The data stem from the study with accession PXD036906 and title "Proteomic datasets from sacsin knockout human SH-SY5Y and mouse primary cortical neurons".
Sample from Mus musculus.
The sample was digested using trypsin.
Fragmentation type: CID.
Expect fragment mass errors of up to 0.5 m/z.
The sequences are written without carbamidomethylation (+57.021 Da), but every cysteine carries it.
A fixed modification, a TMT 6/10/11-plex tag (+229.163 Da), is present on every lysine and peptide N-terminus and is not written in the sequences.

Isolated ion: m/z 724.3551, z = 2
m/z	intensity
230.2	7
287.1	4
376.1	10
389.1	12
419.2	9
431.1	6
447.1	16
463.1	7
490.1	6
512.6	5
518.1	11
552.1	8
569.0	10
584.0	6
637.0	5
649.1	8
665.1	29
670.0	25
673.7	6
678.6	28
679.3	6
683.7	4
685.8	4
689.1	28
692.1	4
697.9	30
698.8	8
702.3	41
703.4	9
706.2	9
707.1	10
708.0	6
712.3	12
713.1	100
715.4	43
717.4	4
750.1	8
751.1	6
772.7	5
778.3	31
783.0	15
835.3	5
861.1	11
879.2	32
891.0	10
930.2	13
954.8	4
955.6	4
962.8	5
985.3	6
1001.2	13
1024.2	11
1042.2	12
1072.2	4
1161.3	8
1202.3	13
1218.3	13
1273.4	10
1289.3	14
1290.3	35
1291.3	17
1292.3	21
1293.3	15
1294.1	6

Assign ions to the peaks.
| m/z | ion |
|---|---|
| 569.0 | y4+ |
| 670.0 | y5+ |
| 783.0 | y6+ |
| 930.2 | y7+ |
| 1001.2 | y8+ |
| 1161.3 | y9+ |
| 447.1 | b2+ |
| 518.1 | b3+ |
| 665.1 | b4+ |
| 778.3 | b5+ |
| 879.2 | b6+ |
| 1042.2 | b7+ |
| 1202.3 | b8+ |
| 1273.4 | b9+ |
| 552.1 | y4-NH3+ |
| 861.1 | b6-H2O+ |
| 1024.2 | b7-H2O+ |
| 490.1 | a3+ |
| 637.0 | a4+ |
| 750.1 | a5+ |
| 715.4 | precursor-H2O++ |

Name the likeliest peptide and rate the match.
GCAFLTYCAR (confident)

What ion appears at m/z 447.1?
The peak at m/z 447.1 is the ion b2+, which here means the first 2 residues (GC), charge 1+.

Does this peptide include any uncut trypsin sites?
Missed cleavages: none.

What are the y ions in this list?
y4, y5, y6, y7, y8 and y9.